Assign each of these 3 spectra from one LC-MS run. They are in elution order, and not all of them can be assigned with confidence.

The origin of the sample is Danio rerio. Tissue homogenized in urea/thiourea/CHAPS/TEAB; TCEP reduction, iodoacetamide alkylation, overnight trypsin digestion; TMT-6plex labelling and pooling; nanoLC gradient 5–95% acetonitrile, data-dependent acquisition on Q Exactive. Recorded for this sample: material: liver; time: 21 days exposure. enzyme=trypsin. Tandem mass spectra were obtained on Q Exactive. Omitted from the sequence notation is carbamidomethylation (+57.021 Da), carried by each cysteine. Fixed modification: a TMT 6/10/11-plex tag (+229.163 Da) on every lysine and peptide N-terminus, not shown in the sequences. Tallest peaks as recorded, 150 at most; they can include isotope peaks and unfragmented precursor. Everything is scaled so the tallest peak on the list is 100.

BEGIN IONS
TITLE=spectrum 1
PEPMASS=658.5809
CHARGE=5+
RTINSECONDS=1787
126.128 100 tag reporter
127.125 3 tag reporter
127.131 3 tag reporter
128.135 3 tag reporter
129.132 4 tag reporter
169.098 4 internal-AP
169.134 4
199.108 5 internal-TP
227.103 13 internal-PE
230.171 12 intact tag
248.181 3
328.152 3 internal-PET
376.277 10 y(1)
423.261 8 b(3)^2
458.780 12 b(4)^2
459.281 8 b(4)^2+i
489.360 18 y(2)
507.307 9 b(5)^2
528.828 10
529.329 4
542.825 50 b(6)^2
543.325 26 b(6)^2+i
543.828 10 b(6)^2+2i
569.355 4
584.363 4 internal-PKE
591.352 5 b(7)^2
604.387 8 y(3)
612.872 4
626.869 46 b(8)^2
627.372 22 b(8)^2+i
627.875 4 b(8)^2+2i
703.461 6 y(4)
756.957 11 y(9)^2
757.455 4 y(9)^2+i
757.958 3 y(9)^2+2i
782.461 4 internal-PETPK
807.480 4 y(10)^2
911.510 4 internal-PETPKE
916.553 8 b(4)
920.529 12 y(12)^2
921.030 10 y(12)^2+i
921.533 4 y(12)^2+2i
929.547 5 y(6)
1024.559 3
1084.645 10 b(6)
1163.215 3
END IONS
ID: KEEAPAPAPVPETPKEPEVDLK at M+1
Confidence in the match: 99%
Molecular formula: C138[13C]16H251N29[15N]4O44 | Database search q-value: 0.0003 | Neutral mass: 3287.868 Da (M+1 peak)

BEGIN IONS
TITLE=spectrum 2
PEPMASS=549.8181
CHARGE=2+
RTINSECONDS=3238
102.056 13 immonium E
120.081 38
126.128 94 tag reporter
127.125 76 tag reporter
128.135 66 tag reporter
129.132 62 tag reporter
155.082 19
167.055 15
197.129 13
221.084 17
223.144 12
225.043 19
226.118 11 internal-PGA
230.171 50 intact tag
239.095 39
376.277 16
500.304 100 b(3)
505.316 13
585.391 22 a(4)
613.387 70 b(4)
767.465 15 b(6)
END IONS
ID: GVNLPGAEL
Confidence in the match: 50%
Neutral mass: 1097.622 Da

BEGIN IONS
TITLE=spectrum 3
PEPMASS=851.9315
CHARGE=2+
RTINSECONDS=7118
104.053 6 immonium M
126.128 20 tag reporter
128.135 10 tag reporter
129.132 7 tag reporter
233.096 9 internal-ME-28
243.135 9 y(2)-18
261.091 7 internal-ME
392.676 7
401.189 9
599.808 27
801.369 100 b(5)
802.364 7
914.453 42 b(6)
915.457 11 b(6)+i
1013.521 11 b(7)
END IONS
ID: NNNNDIVNAIMEL
Confidence in the match: 90%
Molecular formula: C68[13C]4H120N19[15N]O25S | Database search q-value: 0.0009 | Neutral mass: 1701.848 Da